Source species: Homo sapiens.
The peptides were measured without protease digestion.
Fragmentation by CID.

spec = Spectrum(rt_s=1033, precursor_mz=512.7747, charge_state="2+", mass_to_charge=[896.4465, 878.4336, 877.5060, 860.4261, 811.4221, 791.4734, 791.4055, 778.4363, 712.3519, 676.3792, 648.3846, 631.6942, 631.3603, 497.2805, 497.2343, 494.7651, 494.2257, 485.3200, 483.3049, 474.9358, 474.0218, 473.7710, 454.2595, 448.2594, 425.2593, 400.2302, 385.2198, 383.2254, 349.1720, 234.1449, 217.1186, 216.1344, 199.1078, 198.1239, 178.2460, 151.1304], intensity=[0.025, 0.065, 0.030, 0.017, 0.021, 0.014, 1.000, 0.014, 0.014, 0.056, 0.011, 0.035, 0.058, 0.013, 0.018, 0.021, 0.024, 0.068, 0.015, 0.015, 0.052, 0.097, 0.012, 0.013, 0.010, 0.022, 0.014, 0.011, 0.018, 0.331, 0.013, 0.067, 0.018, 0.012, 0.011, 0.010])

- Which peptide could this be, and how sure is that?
  GRVSIYDSK
Confidence: 0.99

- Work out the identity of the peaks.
  y(2)-H2O 216.1344
y(2)-NH3 217.1186
y(2) 234.1449
y(3) 349.1720
b(4) 400.2302
y(4)-H2O 494.2257
a(6) 648.3846
b(6) 676.3792
y(6) 712.3519
b(7) 791.4055
y(7) 811.4221
b(8)-H2O 860.4261
b(8) 878.4336